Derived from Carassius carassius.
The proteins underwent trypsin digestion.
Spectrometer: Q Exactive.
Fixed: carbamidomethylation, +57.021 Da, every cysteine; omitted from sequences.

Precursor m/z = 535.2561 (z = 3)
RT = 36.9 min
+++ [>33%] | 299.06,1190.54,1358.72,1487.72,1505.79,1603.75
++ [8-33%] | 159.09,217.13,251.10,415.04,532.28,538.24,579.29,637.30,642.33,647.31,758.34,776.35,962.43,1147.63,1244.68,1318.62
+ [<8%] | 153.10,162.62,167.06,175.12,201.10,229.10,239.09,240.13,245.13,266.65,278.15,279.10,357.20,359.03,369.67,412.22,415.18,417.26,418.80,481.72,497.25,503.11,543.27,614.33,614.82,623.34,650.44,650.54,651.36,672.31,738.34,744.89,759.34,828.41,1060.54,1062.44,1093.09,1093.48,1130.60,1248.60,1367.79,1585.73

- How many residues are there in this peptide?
  13 amino acid residues.

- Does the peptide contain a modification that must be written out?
  No, none.

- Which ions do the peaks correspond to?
  imm(W) at 159.09, y4++ at 266.65, KPM internal at 357.20, PMW internal at 415.18, y3 at 417.26, y7++ at 481.72, y4 at 532.28, y8-H2O++ at 538.24, a6 at 614.33, b6 at 642.33, y5 at 647.31, b11++ at 672.31, y6-H2O at 758.34, y6-NH3 at 759.34, y6 at 776.35, b7 at 828.41, y7 at 962.43, y8 at 1093.48, y9 at 1190.54, y10 at 1318.62, precursor at 1603.75

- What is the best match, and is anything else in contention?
  DGIKPMWEDDRNK - 99%

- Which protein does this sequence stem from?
  Eukaryotic translation initiation factor 4E-like isoform X1 (LOC113112938, A0A6P6QMT2, Carassius auratus), residues 109 to 121; the same sequence is also encoded elsewhere (other genes: 1).